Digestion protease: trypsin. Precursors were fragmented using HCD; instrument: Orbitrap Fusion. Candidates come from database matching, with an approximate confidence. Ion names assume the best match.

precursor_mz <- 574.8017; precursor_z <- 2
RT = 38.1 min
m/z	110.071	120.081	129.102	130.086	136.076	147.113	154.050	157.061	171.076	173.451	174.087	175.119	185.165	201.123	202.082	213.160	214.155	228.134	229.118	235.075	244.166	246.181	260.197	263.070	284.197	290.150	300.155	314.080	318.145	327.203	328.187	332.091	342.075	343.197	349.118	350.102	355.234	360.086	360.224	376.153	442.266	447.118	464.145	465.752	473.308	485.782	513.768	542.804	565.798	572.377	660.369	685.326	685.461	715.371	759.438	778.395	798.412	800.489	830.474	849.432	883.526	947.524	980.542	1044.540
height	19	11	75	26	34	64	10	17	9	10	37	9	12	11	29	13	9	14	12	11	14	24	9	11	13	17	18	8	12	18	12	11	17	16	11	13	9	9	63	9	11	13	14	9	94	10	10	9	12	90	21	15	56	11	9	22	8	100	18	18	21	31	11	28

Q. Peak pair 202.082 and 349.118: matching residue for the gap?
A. A gap of 147.036 fits methionine (M) with oxidation, residue mass 147.035.

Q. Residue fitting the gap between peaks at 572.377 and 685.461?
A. Gap 113.084: leucine or isoleucine (L/I), residue mass 113.084.

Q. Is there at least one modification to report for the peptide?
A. Yes, as follows: oxidation on M3.

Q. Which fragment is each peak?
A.
y7	800.489
y4	473.308
y5	572.377
y1-H2O	129.102
y1	147.113
y3	360.224
y6	685.461
a2	174.087
y8	947.524
b2	202.082
y1-NH3	130.086
y2	246.181
y8-CH4SO	883.526
int. VIN	327.203
y3-NH3	343.197
b4	464.145
int. IN	228.134
int. SM[Oxidation]D	350.102
int. LV	213.160
b4-NH3	447.118
parent-H2O(2+)	565.798
int. LV-CO	185.165
int. DLV	328.187
int. DL	229.118
int. DL-CO	201.123
int. SM[Oxidation]	235.075
b3	349.118
int. M[Oxidation]D	263.070
b3-NH3	332.091
parent-CH4SO(2+)	542.804
int. M[Oxidation]DL	376.153
y8-NH3(2+)	465.752

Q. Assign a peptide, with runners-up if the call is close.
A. NSM[Oxidation]DLVINVK 0.99

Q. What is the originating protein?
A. Outer membrane protein assembly factor BamA (SMUL_0310, A0AA86E1C2, Sulfurospirillum multivorans), residues 404 to 413.